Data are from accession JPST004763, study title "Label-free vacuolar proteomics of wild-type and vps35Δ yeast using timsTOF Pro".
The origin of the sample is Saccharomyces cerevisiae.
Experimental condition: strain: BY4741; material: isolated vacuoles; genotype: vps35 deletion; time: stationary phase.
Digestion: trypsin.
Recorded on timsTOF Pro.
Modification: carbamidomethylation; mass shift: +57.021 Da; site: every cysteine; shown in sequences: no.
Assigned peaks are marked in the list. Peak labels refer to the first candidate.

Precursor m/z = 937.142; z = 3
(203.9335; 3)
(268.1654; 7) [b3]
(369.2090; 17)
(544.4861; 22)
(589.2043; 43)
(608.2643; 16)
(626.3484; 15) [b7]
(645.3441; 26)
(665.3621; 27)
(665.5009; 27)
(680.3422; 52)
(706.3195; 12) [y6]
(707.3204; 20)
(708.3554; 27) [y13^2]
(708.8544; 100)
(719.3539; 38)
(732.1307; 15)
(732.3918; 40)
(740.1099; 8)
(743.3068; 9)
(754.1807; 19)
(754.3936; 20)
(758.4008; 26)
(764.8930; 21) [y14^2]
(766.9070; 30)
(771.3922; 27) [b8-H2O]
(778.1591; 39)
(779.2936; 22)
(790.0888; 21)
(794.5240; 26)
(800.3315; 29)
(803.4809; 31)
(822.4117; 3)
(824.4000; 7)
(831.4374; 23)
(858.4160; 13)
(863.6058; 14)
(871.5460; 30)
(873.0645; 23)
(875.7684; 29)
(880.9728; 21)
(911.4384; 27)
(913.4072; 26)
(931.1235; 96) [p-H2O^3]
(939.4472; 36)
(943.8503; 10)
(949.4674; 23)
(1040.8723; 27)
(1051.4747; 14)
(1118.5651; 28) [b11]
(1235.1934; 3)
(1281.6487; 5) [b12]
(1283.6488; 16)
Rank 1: GLPIGTSYSLEYLGPIVNTQVDDETK
Est. probability: 0.60
Measured neutral mass: 2808.404 Da